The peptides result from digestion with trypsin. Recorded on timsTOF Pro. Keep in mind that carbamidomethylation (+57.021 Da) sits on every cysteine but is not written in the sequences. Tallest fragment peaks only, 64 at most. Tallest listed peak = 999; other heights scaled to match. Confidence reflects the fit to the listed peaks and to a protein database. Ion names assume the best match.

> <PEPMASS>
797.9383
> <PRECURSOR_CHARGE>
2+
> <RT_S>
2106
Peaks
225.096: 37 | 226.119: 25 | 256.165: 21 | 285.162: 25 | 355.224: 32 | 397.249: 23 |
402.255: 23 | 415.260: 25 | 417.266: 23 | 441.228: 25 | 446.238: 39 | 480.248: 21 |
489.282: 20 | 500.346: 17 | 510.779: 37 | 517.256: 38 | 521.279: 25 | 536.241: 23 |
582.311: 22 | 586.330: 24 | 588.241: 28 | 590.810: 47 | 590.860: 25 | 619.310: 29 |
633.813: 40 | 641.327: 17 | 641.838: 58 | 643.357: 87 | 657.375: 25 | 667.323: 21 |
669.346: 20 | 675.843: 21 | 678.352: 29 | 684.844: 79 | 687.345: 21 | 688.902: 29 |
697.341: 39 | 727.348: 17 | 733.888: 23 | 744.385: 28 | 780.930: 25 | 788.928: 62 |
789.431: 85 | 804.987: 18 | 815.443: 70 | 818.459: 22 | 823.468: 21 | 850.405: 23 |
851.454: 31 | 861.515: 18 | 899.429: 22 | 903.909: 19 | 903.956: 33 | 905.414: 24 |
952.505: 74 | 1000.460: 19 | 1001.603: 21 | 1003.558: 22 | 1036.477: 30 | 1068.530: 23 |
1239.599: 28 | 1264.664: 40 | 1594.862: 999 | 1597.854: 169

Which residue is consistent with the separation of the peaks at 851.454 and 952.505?
The residue mass of threonine (T) is 101.048, which matches the gap of 101.051.

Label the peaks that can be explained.
y4+ (489.282) | y5+ (586.330) | y7+ (744.385) | y8+ (815.443) | y11++ (590.810) | y12++ (641.327) | y13++ (684.844) | b4+ (415.260) | b6+ (643.357) | b8+ (851.454) | b9+ (952.505) | y13-H2O++ (675.843) | b4-H2O+ (397.249) | a8+ (823.468) | precursor-H2O++ (788.928) | precursor-NH3++ (789.431)

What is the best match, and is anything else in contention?
LLSTIDHATGPWGVK (99%)

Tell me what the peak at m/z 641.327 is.
Peak at m/z 641.327, assigned y12++: the last 12 residues (TIDHATGPWGVK), charge 2+.

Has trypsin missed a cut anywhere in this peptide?
Count: 0.

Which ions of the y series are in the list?
y4, y5, y7, y8, y11, y12 and y13.

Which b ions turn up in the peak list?
b4, b6, b8 and b9.